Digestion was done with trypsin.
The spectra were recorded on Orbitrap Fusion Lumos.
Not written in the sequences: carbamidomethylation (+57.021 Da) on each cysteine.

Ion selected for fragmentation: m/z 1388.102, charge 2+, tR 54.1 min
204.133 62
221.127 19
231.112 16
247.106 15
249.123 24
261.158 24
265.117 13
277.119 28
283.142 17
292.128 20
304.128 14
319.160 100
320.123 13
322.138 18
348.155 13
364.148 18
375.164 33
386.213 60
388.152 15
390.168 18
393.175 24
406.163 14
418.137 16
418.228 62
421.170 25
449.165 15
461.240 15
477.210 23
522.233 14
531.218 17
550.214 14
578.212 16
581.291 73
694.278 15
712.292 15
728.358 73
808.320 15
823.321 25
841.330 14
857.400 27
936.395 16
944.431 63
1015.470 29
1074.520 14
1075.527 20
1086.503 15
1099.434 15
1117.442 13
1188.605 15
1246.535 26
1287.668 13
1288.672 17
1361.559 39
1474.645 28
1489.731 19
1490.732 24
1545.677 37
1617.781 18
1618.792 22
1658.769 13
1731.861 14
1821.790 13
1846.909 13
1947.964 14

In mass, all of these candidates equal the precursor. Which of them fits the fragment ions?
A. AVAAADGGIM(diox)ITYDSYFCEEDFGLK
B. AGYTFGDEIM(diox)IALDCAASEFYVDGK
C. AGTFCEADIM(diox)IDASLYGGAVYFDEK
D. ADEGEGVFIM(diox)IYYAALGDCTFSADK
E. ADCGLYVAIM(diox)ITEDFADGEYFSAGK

The answer is B, AGYTFGDEIM(diox)IALDCAASEFYVDGK.

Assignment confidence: 90%
Fragment annotation:
mz,ion
204.13,y2+
221.13,int. TF-CO
231.11,int. TF-H2O
247.11,int. YT-H2O
249.12,int. TF
265.12,int. YT
277.12,int. IM(diox)
292.13,b3+
304.13,int. GYT-H2O
319.16,y3+
320.12,int. FGD
322.14,int. GYT
348.16,int. M(diox)IA
364.15,int. SEF
375.16,b4-H2O+
388.15,int. EIM(diox)-H2O
393.18,b4+
406.16,int. EIM(diox)
418.14,int. DCAA
418.23,y4+
421.17,int. TFGD
449.17,int. FGDE
461.24,int. IM(diox)IA
522.23,b5-H2O+
581.29,y5+
694.28,b7-H2O+
712.29,b7+
728.36,y6+
823.32,b8-H2O+
841.33,b8+
857.40,y7+
944.43,y8+
1015.47,y9+
1086.50,y10+
1099.43,b10-H2O+
1117.44,b10+
1246.54,y11+
1361.56,y12+
1474.65,y13+
1545.68,y14+
1658.77,y15+
1821.79,y16+